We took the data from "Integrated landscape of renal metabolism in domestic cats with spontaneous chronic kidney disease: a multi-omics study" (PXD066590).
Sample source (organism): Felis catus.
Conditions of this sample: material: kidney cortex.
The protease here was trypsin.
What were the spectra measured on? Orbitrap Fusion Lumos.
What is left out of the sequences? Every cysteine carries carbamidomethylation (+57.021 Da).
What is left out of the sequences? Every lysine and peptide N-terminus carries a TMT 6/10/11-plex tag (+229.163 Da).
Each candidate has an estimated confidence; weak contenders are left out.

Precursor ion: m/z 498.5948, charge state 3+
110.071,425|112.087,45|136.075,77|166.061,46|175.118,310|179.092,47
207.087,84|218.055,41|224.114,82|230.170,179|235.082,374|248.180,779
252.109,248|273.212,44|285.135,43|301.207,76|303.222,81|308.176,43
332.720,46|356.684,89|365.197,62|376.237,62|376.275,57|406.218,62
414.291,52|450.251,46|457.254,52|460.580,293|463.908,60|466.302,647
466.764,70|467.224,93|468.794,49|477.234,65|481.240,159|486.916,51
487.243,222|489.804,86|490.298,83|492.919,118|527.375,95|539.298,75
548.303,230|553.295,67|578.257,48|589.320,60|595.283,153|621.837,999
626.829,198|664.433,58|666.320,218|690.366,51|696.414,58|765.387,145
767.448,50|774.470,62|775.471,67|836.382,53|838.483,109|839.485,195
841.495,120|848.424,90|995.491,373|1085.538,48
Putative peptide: NHFTVAQYER (99%)
PTMs: only the fixed ones
Chemical formula: C64[13C]4H101N18[15N]O19
Monoisotopic mass: 1492.7626 Da
Mass error: +0.0 ppm
Protein match: Sulfotransferase (LOC101086557, A0ABI7X3L8)
Precursor neutral mass: 1492.763 Da
Ions assigned:
110.071,425 immonium H|112.087,45 immonium R-NH3|136.075,77 immonium Y|166.061,46 ?|175.118,310 y1|179.092,47 ?
207.087,84 ?|218.055,41 ?|224.114,82 ?|230.170,179 intact tag|235.082,374 ?|248.180,779 ?
252.109,248 ?|273.212,44 ?|285.135,43 ?|301.207,76 ?|303.222,81 ?|308.176,43 ?
332.720,46 ?|356.684,89 b4-NH3(2+)|365.197,62 b4(2+)|376.237,62 ?|376.275,57 ?|406.218,62 b5-NH3(2+)
414.291,52 ?|450.251,46 b6(2+)|457.254,52 ?|460.580,293 ?|463.908,60 ?|466.302,647 ?
466.764,70 ?|467.224,93 y3|468.794,49 ?|477.234,65 ?|481.240,159 ?|486.916,51 ?
487.243,222 ?|489.804,86 ?|490.298,83 ?|492.919,118 prec-NH3(3+)|527.375,95 ?|539.298,75 ?
548.303,230 ?|553.295,67 ?|578.257,48 y4-NH3|589.320,60 ?|595.283,153 y4|621.837,999 ?
626.829,198 ?|664.433,58 ?|666.320,218 y5|690.366,51 ?|696.414,58 ?|765.387,145 y6
767.448,50 ?|774.470,62 ?|775.471,67 ?|836.382,53 ?|838.483,109 ?|839.485,195 ?
841.495,120 ?|848.424,90 y7-H2O|995.491,373 y8-H2O|1085.538,48 ?